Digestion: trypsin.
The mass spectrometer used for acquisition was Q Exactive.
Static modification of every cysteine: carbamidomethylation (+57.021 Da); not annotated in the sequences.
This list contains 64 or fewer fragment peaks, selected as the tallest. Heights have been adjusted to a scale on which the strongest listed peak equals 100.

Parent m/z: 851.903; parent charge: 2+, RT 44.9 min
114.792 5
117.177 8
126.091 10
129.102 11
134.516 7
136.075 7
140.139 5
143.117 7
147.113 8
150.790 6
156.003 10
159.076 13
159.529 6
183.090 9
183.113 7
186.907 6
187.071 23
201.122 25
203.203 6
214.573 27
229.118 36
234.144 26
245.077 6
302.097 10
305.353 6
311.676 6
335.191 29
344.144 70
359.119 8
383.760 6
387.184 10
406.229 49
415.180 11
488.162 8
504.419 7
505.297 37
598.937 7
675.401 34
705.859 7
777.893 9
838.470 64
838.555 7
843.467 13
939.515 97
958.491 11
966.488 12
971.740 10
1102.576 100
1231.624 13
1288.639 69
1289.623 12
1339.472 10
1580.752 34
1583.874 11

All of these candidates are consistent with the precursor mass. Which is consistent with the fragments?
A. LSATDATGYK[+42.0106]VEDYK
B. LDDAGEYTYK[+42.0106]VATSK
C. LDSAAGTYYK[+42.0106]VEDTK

The answer is B.

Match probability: 90%
Assigned peaks: 126.091: Imm-K(ac)-NH3, 129.102: y1-H2O, 136.075: Imm-Y, 143.117: Imm-K(ac), 147.113: y1, 159.076: internal-DA-CO, 187.071: internal-DA, 201.122: a2, 229.118: b2, 234.144: y2, 302.097: internal-DDA, 335.191: y3, 344.144: b3, 359.119: internal-DDAG, 387.184: a4, 406.229: y4, 415.180: b4, 505.297: y5, 675.401: y6, 838.470: y7, 939.515: y8, 1102.576: y9, 1231.624: y10, 1288.639: y11